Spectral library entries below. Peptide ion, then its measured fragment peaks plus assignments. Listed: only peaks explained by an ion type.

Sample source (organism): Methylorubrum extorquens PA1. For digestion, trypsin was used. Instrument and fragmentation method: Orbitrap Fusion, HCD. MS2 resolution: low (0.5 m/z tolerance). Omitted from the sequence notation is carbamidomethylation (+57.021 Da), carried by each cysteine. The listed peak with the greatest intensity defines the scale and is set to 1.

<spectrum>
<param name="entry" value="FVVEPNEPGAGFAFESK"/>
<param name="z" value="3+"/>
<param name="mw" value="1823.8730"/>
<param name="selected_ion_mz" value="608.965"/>
<mz_values>120.26 216.16 219.17 229.22 234.23 247.11 345.19 476.26 506.03 510.30 570.26 581.28 582.34 676.20 686.28 728.52 729.48 785.52 786.38 815.57 816.50 830.52 856.58 913.51 914.50 1010.61 1011.51</mz_values>
<intensity_values>0.43 0.08 0.42 0.18 0.22 0.25 0.07 0.11 1.00 0.17 0.07 0.23 0.09 0.18 0.07 0.17 0.09 0.32 0.16 0.18 0.12 0.07 0.15 0.23 0.15 0.48 0.19</intensity_values>
<ann>"imm(F)" "y_2-H2O" "a_2" "b_2-H2O" "y_2" "b_2" "y_3-H2O" "b_9-H2O++" "y_10++" "y_4" "y_11++" "y_5" "y_5 M+1" "y_13++" "b_6" "y_6" "y_6 M+1" "y_7" "y_7 M+1" "b_7" "b_7 M+1" "y_16-H2O++" "y_8" "y_9" "y_9 M+1" "y_10" "y_10 M+1"</ann>
</spectrum>
Probability: 99%

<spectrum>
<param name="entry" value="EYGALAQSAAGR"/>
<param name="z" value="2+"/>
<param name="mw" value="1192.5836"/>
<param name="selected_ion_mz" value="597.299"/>
<mz_values>136.21 175.16 232.20 265.06 275.06 303.21 332.17 350.08 374.23 403.17 404.30 421.01 461.24 462.29 516.37 587.44 589.30 660.39 661.24 773.53 774.41 844.61 901.60 902.54</mz_values>
<intensity_values>0.18 0.07 0.07 0.43 0.18 0.11 0.27 0.09 0.12 0.63 0.14 0.07 0.62 0.13 0.16 0.08 0.46 1.00 0.19 0.50 0.10 0.08 0.25 0.14</intensity_values>
<ann>"imm(Y)" "y_1" "y_2" "a_2" "b_2-H2O" "y_3" "b_3-H2O" "b_3" "y_4" "b_4-H2O" "b_4-H2O M+1" "b_4" "y_5" "y_5 M+1" "b_5-H2O" "b_6-H2O" "y_6" "y_7" "y_7 M+1" "y_8" "y_8 M+1" "y_9" "y_10" "y_10 M+1"</ann>
</spectrum>
Probability: 99%

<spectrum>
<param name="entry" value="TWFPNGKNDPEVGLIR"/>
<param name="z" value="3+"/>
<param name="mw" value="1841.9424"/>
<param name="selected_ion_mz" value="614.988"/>
<mz_values>175.16 201.11 260.08 288.06 392.28 435.21 458.12 557.27 696.31 705.06 778.65 783.53 784.62 1012.49 1013.45</mz_values>
<intensity_values>0.06 0.08 0.65 0.63 0.14 0.05 0.16 0.12 0.12 1.00 0.69 0.50 0.22 0.16 0.08</intensity_values>
<ann>"y_1" "y_3++" "a_2" "b_2 or y_2" "y_7++" "b_3" "y_4" "y_5" "y_13-NH3++ or y_13-H2O++" "y_13++" "y_14++ or b_14++" "y_7" "y_7 M+1" "y_9" "y_9 M+1"</ann>
</spectrum>
Probability: 99%

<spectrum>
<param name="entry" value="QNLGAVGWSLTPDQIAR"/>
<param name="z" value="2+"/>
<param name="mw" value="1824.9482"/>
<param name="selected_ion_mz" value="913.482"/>
<mz_values>175.10 226.10 243.11 246.07 338.11 396.22 456.30 466.23 467.21 468.16 484.15 487.32 566.33 583.24 699.44 700.50 783.36 800.52 904.59 1000.53 1186.75 1243.64 1244.68 1342.74 1343.68</mz_values>
<intensity_values>0.14 0.13 0.24 0.14 0.17 0.59 0.13 0.11 0.60 0.09 0.12 0.17 0.51 0.16 0.67 0.29 0.13 0.45 0.60 0.52 0.22 1.00 0.19 0.35 0.11</intensity_values>
<ann>"y_1" "b_2-NH3" "b_2" "y_2" "b_3-H2O" "b_4-NH3" "a_5" "b_5-H2O" "b_5-NH3" "b_5-NH3 M+1" "b_5" "y_4" "b_6-NH3" "b_6" "y_6" "y_6 M+1" "y_7-NH3" "y_7" "precursor-H2O++" "y_9" "y_10" "y_11" "y_11 M+1" "y_12" "y_12 M+1"</ann>
</spectrum>
Probability: 99%

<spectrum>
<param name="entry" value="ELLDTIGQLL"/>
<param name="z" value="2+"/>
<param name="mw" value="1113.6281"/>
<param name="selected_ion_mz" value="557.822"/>
<mz_values>132.15 215.09 225.14 227.17 243.10 245.18 338.12 356.15 413.30 430.19 453.27 554.27 555.25 572.34 667.36 685.45 724.43 852.49 870.61</mz_values>
<intensity_values>0.93 0.58 0.20 0.09 0.34 1.00 0.15 0.17 0.13 0.10 0.13 0.70 0.11 0.39 0.40 0.30 0.12 0.16 0.18</intensity_values>
<ann>"y_1" "a_2" "b_2-H2O" "y_2-H2O" "b_2" "y_2" "b_3-H2O" "b_3" "y_4-NH3" "y_4" "b_4-H2O" "b_5-H2O" "b_5-H2O M+1" "b_5" "b_6-H2O" "b_6" "b_7-H2O" "b_8-H2O" "b_8"</ann>
</spectrum>
Probability: 99%

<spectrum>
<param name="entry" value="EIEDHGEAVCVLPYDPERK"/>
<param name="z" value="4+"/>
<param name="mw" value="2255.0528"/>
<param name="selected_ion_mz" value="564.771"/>
<mz_values>215.08 452.76 509.46 529.37 559.04 638.72 881.50 904.50 905.38 1017.52</mz_values>
<intensity_values>0.17 0.61 0.33 0.55 0.20 0.52 0.15 1.00 0.39 0.15</intensity_values>
<ann>"a_2" "y_7++" "y_8++" "y_4" "y_9++" "y_10++" "b_8" "y_7" "y_7 M+1" "y_8"</ann>
</spectrum>
Probability: 99%